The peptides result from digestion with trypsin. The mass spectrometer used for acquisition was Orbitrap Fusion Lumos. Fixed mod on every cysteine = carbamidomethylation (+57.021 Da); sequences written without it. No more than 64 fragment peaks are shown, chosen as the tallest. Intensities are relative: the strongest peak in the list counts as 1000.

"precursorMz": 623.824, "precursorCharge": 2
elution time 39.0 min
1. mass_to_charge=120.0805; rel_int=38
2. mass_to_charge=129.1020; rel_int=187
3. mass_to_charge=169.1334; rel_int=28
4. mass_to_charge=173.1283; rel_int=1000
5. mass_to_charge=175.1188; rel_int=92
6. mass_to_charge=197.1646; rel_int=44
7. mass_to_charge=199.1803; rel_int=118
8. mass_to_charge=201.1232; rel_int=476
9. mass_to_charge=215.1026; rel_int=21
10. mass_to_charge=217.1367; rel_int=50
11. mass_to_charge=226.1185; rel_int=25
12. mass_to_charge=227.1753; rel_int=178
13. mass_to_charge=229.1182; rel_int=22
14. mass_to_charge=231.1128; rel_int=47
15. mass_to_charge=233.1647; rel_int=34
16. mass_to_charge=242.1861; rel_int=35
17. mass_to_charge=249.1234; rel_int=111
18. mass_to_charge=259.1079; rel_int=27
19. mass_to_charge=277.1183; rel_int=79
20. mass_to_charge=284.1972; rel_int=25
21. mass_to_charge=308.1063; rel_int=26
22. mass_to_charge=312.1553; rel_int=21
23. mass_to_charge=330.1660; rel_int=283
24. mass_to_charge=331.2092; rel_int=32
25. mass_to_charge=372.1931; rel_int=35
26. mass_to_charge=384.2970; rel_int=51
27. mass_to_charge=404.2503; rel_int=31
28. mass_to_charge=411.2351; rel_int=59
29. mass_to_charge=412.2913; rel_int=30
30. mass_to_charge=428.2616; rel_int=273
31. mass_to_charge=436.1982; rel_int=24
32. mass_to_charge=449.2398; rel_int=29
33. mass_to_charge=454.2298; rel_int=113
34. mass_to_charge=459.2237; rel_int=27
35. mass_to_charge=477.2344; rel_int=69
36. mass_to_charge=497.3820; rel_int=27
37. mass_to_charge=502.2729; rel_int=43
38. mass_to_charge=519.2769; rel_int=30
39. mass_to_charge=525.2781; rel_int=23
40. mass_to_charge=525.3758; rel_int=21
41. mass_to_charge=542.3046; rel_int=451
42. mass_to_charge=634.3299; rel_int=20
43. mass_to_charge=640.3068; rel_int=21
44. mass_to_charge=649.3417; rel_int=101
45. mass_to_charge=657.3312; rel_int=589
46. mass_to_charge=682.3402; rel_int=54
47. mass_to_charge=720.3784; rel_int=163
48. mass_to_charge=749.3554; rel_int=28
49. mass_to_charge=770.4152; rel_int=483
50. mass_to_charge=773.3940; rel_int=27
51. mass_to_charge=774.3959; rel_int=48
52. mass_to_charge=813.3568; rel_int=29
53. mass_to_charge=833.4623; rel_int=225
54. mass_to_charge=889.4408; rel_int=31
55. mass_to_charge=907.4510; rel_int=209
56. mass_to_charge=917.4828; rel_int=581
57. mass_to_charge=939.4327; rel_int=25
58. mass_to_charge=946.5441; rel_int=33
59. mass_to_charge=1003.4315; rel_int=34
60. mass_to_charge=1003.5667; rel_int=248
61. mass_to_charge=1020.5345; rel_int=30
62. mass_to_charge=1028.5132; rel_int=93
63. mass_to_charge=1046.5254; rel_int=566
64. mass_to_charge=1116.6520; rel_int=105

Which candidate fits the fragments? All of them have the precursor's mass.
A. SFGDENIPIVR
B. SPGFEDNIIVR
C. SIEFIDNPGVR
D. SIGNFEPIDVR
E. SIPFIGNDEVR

C, which is SIEFIDNPGVR.

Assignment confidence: near certain
Marked peaks:
120.0805 → imm. F
173.1283 → a2
175.1188 → y1
201.1232 → b2
229.1182 → internal ID
249.1234 → internal EF-CO
259.1079 → internal EF-H2O
277.1183 → internal EF
312.1553 → b3-H2O
330.1660 → b3
331.2092 → y3
411.2351 → y4-NH3
428.2616 → y4
449.2398 → a4
459.2237 → b4-H2O
477.2344 → b4
525.2781 → y5-NH3
542.3046 → y5
640.3068 → y6-NH3
657.3312 → y6
770.4152 → y7
917.4828 → y8
1028.5132 → y9-H2O
1046.5254 → y9
Probable second peptide in the scan: KLGILAFGNVGR (2+, m/z 622.88): b2 242.1861, b4 412.2913, y5 502.2729, b5 525.3758, y6 649.3417, y7 720.3784, y8 833.4623, y9 946.5441, y10 1003.5667, y11 1116.6520